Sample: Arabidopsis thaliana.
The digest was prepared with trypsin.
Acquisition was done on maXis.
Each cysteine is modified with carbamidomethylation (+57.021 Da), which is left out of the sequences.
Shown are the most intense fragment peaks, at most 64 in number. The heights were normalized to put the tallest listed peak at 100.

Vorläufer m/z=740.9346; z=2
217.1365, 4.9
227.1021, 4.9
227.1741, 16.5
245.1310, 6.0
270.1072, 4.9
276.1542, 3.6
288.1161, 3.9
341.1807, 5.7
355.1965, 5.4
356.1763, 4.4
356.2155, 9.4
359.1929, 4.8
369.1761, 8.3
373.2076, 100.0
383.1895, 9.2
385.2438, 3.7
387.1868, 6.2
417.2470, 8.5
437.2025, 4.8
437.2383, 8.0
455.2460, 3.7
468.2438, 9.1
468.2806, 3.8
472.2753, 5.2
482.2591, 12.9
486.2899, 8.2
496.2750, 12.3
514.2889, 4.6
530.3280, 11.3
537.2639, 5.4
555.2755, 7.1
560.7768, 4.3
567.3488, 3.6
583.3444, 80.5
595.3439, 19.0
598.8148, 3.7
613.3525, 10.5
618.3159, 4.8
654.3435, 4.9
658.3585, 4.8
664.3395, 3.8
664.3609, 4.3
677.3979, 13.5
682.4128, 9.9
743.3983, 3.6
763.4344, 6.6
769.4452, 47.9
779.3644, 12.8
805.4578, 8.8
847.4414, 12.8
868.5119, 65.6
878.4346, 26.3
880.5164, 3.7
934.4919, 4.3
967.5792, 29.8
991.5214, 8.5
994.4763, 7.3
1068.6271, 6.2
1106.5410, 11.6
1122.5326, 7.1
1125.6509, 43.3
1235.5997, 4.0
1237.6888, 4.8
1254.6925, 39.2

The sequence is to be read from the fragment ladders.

The precursor ion at m/z 740.9346 carries charge 2+, so its neutral mass is 1479.855 Da.

y-ion ladder, read starting at the C-terminus, from H2O plus a proton (19.018):
y2 276.1542: +257.1364 = a gap that may be A + W, or E + K, or R + T (this step gives no order)
y3 373.2076: +97.0534 = P
y4 486.2899: +113.0823 = L/I
y5 583.3444: +97.0545 = P
y6 682.4128: +99.0684 = V
y7 769.4452: +87.0324 = S
y8 868.5119: +99.0667 = V
y9 967.5792: +99.0673 = V
y10 1068.6271: +101.0479 = T
y11 1125.6509: +57.0238 = G
y12 1254.6925: +129.0416 = E
Subtracting the last y ion from MH+: 226.17 = a gap consistent with L/I + L/I

b-ion series, N-terminus onward, starting at 1.007 (a proton):
b2 227.1741: +226.1668 = a gap consistent with L/I + L/I
b3 356.2155: +129.0414 = E
b5 514.2889: +158.0734 = a gap that may be A + S, or G + T (this step gives no order)
b6 613.3525: +99.0636 = V

Together the steps give [gap 226.1668]EGTVVSVPLP[gap 257.1364], with each open stretch written as its mass. L stands for leucine or isoleucine, which have the same mass.

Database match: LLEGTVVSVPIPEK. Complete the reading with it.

226.1668: LL, 226.168 by calculation
257.1364: EK, 257.138 by calculation
The whole peptide comes to 1479.855 Da, against 1479.855 measured.

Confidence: 0.99
Fragment assignments: 276.1542 (y2), 373.2076 (y3), 486.2899 (y4), 583.3444 (y5), 682.4128 (y6), 769.4452 (y7), 868.5119 (y8), 967.5792 (y9), 1068.6271 (y10), 1125.6509 (y11), 1254.6925 (y12), 227.1741 (b2), 356.2155 (b3), 514.2889 (b5), 613.3525 (b6), 355.1965 (y3-H2O), 356.1763 (y3-NH3), 468.2806 (y4-H2O), 496.2750 (b5-H2O), 595.3439 (b6-H2O), 880.5164 (b9-H2O), 227.1021 (internal-PE), 270.1072 (internal-EGT-H2O), 288.1161 (internal-EGT), 385.2438 (internal-VVSV), 387.1868 (internal-EGTV), 437.2383 (internal-PIPE)